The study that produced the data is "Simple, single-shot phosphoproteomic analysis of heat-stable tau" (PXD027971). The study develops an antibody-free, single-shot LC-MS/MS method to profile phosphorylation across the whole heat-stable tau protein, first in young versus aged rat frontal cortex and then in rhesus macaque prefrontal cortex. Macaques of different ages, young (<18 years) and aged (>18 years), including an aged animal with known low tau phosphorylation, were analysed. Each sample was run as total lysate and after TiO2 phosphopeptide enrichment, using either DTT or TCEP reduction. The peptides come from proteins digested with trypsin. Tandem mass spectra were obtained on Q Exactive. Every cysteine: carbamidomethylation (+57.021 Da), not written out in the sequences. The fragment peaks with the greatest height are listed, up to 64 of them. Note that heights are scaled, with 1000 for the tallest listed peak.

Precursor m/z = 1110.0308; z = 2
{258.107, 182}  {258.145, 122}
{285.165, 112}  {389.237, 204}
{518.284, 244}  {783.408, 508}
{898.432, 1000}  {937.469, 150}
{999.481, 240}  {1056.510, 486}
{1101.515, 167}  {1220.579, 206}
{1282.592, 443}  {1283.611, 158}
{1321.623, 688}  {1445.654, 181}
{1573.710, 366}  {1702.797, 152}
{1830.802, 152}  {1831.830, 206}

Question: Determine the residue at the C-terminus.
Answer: K = lysine.

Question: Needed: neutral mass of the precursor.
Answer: Result 2218.047 Da; calc: (m/z − 1.00728) × 2.

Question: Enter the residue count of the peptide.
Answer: The peptide is 20 residues long.

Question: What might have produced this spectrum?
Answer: RQTSGGPVDTGPEYQQELEK
Estimated probability: 0.99

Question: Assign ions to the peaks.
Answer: 389.237 y(3), 518.284 y(4), 937.469 y(7), 1220.579 y(10), 1321.623 y(11), 285.165 b(2), 783.408 b(8), 898.432 b(9), 999.481 b(10), 1056.510 b(11), 1282.592 b(13), 1445.654 b(14), 1573.710 b(15), 1830.802 b(17), 258.145 y(2)-H2O, 1101.515 p-NH3(2+), 258.107 internal-QE

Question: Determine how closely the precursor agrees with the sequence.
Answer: By calculation the m/z is 1110.0324, which means an error of -1.4 ppm.